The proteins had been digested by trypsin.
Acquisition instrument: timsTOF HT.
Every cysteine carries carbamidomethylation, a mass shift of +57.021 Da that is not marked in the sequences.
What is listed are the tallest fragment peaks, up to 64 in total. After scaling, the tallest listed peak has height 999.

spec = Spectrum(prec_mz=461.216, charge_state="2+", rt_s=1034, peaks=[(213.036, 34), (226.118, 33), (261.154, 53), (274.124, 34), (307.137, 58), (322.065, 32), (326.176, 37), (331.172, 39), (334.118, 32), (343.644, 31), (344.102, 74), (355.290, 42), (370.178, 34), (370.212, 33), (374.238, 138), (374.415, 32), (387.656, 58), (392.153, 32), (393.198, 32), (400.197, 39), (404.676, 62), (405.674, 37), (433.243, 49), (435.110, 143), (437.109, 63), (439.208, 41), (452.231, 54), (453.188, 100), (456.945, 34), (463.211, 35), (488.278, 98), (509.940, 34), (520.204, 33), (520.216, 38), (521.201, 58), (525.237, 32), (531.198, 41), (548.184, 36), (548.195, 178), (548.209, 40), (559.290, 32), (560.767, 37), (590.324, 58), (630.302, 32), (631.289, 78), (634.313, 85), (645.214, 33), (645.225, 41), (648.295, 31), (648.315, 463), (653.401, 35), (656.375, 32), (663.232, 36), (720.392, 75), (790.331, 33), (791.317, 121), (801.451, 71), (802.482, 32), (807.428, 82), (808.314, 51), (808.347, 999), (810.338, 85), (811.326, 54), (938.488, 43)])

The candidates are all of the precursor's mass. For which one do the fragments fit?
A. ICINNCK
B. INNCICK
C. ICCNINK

Candidate C, ICCNINK.

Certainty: 99%
Interpreted peaks:
* 261.15 = y2
* 374.24 = y3
* 488.28 = y4
* 648.32 = y5
* 808.35 = y6
* 404.68 = y6(2+)
* 274.12 = b2
* 548.20 = b4
* 631.29 = y5-17
* 791.32 = y6-17
* 520.20 = a4
* 435.11 = CCN internal